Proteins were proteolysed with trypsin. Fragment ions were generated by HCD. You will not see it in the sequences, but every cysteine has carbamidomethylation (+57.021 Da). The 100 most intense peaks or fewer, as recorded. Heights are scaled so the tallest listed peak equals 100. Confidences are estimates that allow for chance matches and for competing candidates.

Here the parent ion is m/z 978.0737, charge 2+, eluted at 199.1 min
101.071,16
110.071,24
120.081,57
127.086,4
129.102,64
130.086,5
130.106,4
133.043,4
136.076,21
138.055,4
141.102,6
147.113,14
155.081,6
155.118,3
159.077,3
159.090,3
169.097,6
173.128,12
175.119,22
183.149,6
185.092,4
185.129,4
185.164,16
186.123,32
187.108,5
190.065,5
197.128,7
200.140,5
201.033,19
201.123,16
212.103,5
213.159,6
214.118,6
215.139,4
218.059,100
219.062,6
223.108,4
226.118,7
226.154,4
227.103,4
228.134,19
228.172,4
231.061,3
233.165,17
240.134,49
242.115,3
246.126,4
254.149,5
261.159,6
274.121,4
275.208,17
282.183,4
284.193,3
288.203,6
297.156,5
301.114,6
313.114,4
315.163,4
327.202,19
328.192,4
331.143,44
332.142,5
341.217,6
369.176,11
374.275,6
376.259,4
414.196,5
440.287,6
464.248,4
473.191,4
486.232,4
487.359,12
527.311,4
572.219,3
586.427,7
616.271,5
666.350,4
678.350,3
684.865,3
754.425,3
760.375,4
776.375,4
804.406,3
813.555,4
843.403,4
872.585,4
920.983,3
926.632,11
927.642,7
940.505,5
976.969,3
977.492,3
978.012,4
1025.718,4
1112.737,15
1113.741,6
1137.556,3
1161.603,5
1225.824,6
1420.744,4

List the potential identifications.
GCIVDANLSVLNLVIVKK (prob. 99%)

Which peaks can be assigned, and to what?
129.10 → y1-H2O
130.09 → y1-NH3
130.11 → y1-H2O isotope
133.04 → imm(C(cam))
147.11 → y1
190.07 → a2
218.06 → b2
219.06 → b2 isotope
275.21 → y2
301.11 → internal-DAN
327.20 → internal-VLN
331.14 → b3
341.22 → internal-LNL
374.28 → y3
414.20 → internal-DANL
440.29 → internal-VLNL
487.36 → y4
586.43 → y5
616.27 → b6
813.56 → y7
843.40 → b8
926.63 → y8
927.64 → y8 isotope
1112.74 → y10
1113.74 → y10 isotope
1225.82 → y11

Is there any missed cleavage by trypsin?
1 in total, after K17.